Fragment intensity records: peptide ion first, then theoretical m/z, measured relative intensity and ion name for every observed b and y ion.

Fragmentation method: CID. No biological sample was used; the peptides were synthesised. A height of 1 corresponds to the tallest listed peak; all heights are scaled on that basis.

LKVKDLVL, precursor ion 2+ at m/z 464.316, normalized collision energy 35
• 132.102 = 0.01 y(1)
• 231.170 = 0.05 y(2)
• 242.186 = 0.21 b(2)
• 294.192 = 0.04 y(5)^2
• 341.255 = 0.07 b(3)
• 344.254 = 0.03 y(3)
• 349.234 = 0.03 b(6)^2
• 398.768 = 1.00 b(7)^2
• 407.773 = 0.19 y(7)^2
• 469.350 = 0.01 b(4)
• 584.377 = 0.08 b(5)
• 587.376 = 0.08 y(5)
• 686.445 = 0.55 y(6)
• 697.461 = 0.10 b(6)
• 796.529 = 0.38 b(7)
• 814.540 = 0.02 y(7)

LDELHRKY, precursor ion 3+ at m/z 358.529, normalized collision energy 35
• 182.081 = 0.06 y(1)
• 229.118 = 0.07 b(2)
• 302.172 = 0.03 y(4)^2
• 304.656 = 0.04 b(5)^2
• 310.176 = 0.03 y(2)
• 382.706 = 0.01 b(6)^2
• 423.235 = 0.21 y(6)^2
• 446.754 = 0.14 b(7)^2
• 466.277 = 0.03 y(3)
• 471.245 = 0.03 b(4)
• 480.749 = 1.00 y(7)^2

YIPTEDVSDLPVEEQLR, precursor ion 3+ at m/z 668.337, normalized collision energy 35
• 277.155 = 0.06 b(2)
• 288.203 = 0.04 y(2)
• 337.677 = 0.02 y(5)^2
• 374.207 = 0.01 b(3)
• 416.262 = 0.05 y(3)
• 435.738 = 1.00 y(7)^2
• 492.280 = 0.09 y(8)^2
• 545.304 = 0.13 y(4)
• 549.793 = 0.03 y(9)^2
• 593.309 = 0.05 y(10)^2
• 604.298 = 0.04 b(5)
• 642.843 = 0.03 y(11)^2
• 674.347 = 0.20 y(5)
• 700.357 = 0.02 y(12)^2
• 719.325 = 0.01 b(6)
• 764.878 = 0.01 y(13)^2
• 773.415 = 0.14 y(6)
• 815.402 = 0.02 y(14)^2
• 818.393 = 0.02 b(7)
• 863.928 = 0.17 y(15)^2
• 870.468 = 0.62 y(7)
• 905.425 = 0.04 b(8)
• 1020.452 = 0.07 b(9)
• 1133.536 = 0.18 b(10)

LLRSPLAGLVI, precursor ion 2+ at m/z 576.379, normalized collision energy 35
• 231.170 = 0.05 y(2)
• 383.277 = 0.02 b(3)
• 404.756 = 0.02 b(8)^2
• 461.298 = 0.24 b(9)^2
• 463.295 = 0.02 y(9)^2
• 510.832 = 1.00 b(10)^2
• 519.837 = 0.04 y(10)^2
• 567.361 = 0.07 b(5)
• 680.445 = 0.02 b(6)
• 751.482 = 0.04 b(7)
• 769.482 = 0.02 y(8)
• 808.504 = 0.03 b(8)
• 921.588 = 0.17 b(9)
• 925.583 = 0.01 y(9)
• 1020.656 = 0.02 b(10)

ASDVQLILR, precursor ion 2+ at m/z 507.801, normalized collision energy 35
• 159.076 = 0.14 b(2)
• 175.119 = 0.35 y(1)
• 274.103 = 0.10 b(3)
• 288.203 = 1.00 y(2)
• 321.719 = 0.03 y(5)^2
• 371.253 = 0.03 y(6)^2
• 373.172 = 0.29 b(4)
• 401.287 = 0.90 y(3)
• 428.766 = 0.36 y(7)^2
• 472.282 = 0.13 y(8)^2
• 501.230 = 0.27 b(5)
• 514.371 = 0.22 y(4)
• 614.314 = 0.76 b(6)
• 642.430 = 0.41 y(5)
• 727.398 = 0.59 b(7)
• 741.498 = 0.08 y(6)
• 840.483 = 0.30 b(8)
• 856.525 = 0.40 y(7)